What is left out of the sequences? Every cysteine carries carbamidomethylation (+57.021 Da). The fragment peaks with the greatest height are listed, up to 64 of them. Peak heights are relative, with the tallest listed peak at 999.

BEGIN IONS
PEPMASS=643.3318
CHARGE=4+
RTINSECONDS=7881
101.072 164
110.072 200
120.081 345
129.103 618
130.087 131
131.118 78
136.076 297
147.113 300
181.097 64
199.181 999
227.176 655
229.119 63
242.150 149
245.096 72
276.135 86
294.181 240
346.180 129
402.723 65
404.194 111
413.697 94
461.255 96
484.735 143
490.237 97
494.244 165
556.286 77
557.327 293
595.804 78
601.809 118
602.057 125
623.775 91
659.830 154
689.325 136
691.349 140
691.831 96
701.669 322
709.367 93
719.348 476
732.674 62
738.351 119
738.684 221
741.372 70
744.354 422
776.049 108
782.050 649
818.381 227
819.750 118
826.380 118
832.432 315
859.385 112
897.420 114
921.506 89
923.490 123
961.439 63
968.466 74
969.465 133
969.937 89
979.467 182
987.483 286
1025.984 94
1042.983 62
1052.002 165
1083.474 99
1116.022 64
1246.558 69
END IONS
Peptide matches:
* LLIQTATRDLAQYDAAHHEEFK (confidence 99%)
Chemical formula: C114H176N32O36; Monoisotopic mass: 2569.2925 Da; Intensity explained: 59%; Cleavages seen: 12 of 21; Organism: Homo sapiens; Measured neutral mass: 2569.298 Da
Peak annotations:
- 199.181: a2
- 227.176: b2
- 782.050: y20^3
- 129.103: y1-H2O
- 744.354: y19^3
- 120.081: F immonium
- 701.669: y18^3
- 147.113: y1
- 136.076: Y immonium
- 294.181: y2
- 110.072: H immonium
- 1052.002: y18^2
- 101.072: Q immonium
- 242.150: internal IQ
- 484.735: y8^2
- 689.325: y5
- 130.087: y1-NH3
- 819.750: y21^3
- 826.380: y6
- 897.420: y7
- 1083.474: y9
- 413.697: y6^2
- 623.775: y10^2
- 276.135: y6^3
- 968.466: y8
- 1246.558: y10
- 1116.022: y19^2
- 229.119: internal DL
- 1042.983: y18-H2O^2

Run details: The sample comes from Homo sapiens. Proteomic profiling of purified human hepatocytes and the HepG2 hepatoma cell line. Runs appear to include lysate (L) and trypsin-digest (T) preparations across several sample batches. Recorded for this sample: method: Q Exactive, LC-MS/MS. Fragmentation = HCD.